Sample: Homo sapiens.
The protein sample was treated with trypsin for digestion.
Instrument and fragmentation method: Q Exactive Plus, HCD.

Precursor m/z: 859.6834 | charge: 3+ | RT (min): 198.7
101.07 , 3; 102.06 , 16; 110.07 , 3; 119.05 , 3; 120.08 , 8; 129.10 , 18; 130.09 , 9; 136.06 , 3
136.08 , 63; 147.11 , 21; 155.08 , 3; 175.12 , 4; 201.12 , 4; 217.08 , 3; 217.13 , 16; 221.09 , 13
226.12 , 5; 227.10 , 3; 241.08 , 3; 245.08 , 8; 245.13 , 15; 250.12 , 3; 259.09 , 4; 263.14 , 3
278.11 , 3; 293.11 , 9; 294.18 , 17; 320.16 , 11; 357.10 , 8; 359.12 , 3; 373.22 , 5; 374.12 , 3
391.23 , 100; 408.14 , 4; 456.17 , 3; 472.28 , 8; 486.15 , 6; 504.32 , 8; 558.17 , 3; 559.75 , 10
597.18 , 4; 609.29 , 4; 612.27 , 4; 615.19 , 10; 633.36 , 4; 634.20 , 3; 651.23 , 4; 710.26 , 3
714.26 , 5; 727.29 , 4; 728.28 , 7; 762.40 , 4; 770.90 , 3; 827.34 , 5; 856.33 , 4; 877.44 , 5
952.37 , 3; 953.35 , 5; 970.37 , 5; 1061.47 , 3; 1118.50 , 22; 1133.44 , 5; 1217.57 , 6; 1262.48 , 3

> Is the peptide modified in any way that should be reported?
Yes. Mods: phosphorylation on S13.

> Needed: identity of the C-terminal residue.
It is lysine (K).

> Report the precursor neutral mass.
2576.028 Da [(m/z − 1.00728) × 3].

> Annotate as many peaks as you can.
m/z 147.11: y1+ +K
m/z 294.18: y2+ +F
m/z 391.23: y3+ +P
m/z 504.32: y4+ +I
m/z 633.36: y5+ +E
m/z 762.40: y6+ +E
m/z 877.44: y7+ +D
m/z 221.09: b2+ +YG
m/z 320.16: b3+ +V
m/z 612.27: b5+ +YE
m/z 727.29: b6+ +D
m/z 856.33: b7+ +E
m/z 970.37: b8+ +N
m/z 1133.44: b9+ +Y
m/z 1262.48: b10+ +E
m/z 129.10: y1-H2O+
m/z 130.09: y1-NH3+
m/z 373.22: y3-H2O+
m/z 1118.50: y10-H3PO4+
m/z 559.75: y10-H3PO4++
m/z 1217.57: y11-H3PO4+
m/z 609.29: y11-H3PO4++
m/z 952.37: b8-H2O+
m/z 953.35: b8-NH3+
m/z 217.08: int ED-CO
m/z 217.13: int PF-CO
m/z 241.08: int EE-H2O
m/z 245.08: int ED
m/z 245.13: int PF
m/z 250.12: int NY-CO
m/z 259.09: int EE
m/z 263.14: int VY
m/z 278.11: int NY
m/z 293.11: int YE
m/z 359.12: int DEN
m/z 374.12: int EDE
m/z 408.14: int YED
m/z 102.06: immonium E
m/z 120.08: immonium F
m/z 136.08: immonium Y

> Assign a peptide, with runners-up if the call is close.
1) YGVYEDENYEVGS(+79.97)DDEEIPFK [firm, 99%]

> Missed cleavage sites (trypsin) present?
The peptide contains none.

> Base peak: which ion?
Peak m/z 391.23 -> y3+: the last 3 residues (PFK), charge 1+.

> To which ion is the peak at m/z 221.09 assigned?
The signal at m/z 221.09 is annotated b2+: the first 2 residues (YG), charge 1+.